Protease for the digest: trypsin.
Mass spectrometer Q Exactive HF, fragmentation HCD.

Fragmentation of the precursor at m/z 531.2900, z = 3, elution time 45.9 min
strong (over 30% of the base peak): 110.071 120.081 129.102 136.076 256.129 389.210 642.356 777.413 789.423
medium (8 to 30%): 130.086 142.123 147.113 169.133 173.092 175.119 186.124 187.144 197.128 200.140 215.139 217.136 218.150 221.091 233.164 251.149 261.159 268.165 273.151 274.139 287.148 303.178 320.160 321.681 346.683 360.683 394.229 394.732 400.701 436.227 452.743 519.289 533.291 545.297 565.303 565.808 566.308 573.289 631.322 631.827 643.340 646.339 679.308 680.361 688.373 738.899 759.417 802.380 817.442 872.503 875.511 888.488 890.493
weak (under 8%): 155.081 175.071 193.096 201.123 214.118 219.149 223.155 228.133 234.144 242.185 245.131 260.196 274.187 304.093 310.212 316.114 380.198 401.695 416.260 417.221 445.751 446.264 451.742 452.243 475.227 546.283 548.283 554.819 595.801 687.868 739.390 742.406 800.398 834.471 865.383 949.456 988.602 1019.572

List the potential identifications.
{"HLGQHFLIDEAIAK": "99%"}

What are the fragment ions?
110.07 (Imm-H) | 120.08 (Imm-F) | 129.10 (y1-H2O) | 130.09 (y1-NH3) | 147.11 (y1) | 200.14 (y2-H2O) | 201.12 (y2-NH3) | 218.15 (y2) | 223.16 (a2) | 251.15 (b2) | 287.15 (b5 2+) | 316.11 (int. DEA) | 360.68 (b6 2+) | 417.22 (b7 2+) | 436.23 (b4) | 545.30 (a5) | 573.29 (b5) | 595.80 (b10 2+) | 631.32 (b11 2+) | 631.83 (b11 2+ 13C) | 646.34 (y6) | 687.87 (b12 2+) | 742.41 (y7-NH3) | 759.42 (y7) | 872.50 (y8) | 1019.57 (y9)
Probably co-isolated: SSVFPELQR/2 at m/z 531.78, with 175.07 (b2) | 175.12 (y1) | 274.14 (b3) | 303.18 (y2) | 416.26 (y3) | 642.36 (y5) | 789.42 (y6) | 888.49 (y7)